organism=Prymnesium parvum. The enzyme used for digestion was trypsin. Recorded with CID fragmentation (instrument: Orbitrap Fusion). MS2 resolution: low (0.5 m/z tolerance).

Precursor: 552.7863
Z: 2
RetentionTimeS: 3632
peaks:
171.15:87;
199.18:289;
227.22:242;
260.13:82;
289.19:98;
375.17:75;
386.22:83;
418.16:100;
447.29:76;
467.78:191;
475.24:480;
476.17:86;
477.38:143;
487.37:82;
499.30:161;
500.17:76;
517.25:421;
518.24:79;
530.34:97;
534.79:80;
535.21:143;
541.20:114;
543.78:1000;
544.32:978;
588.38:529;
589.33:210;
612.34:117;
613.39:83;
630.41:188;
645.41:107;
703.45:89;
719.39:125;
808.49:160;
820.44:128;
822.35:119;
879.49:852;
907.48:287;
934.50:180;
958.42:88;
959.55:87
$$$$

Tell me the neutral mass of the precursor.
1103.558 Da, which is the difference m/z − 1.00728 multiplied by 2.

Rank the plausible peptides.
GLNTMIGEAAK
Estimated confidence: almost certain, 99%

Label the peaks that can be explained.
  171.15 b2
  289.19 y3
  386.22 b4
  418.16 y4
  467.78 y9^2+
  475.24 y5
  476.17 y5 13C
  499.30 b5-18
  517.25 b5
  518.24 b5 13C
  543.78 prec-18^2+
  588.38 y6
  589.33 y6 13C
  612.34 b6-18
  630.41 b6
  719.39 y7
  820.44 y8
  934.50 y9
  958.42 b10

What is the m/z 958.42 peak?
m/z 958.42 = b10; the first 10 residues (GLNTMIGEAA), charge 1+.

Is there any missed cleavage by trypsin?
It has none.